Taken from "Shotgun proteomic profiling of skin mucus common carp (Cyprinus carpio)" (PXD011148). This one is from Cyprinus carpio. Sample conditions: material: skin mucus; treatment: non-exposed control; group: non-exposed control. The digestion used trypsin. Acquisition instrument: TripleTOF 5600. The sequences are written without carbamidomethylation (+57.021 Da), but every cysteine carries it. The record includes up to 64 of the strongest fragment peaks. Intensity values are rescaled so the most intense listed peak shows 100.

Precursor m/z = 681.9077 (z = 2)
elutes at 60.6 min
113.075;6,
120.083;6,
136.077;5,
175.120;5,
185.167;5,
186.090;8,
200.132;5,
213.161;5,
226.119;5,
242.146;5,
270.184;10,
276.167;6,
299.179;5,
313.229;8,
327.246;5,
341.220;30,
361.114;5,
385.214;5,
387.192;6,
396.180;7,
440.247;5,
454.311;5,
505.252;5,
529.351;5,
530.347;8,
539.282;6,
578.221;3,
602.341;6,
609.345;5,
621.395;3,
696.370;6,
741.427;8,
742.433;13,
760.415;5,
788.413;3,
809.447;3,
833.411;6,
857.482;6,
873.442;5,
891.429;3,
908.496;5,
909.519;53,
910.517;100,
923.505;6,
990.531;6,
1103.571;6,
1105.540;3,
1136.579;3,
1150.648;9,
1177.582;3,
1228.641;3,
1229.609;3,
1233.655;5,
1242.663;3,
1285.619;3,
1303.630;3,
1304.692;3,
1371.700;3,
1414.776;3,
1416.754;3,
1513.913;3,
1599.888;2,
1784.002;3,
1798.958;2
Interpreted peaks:
175.120 → y1 +R
529.351 → y4 +IIQ
741.427 → y6 +PD
909.519 → y8 +PA
213.161 → b2 +VL
270.184 → b3 +G
341.220 → b4 +A
185.167 → a2
What it could be:
* VLGAIPAPDIIQR, toss-up, 50%
* VLGAIPAPDLIQR, toss-up, 50%
The I/L forms fit the peaks equally well.
Observed mass: 1361.801 Da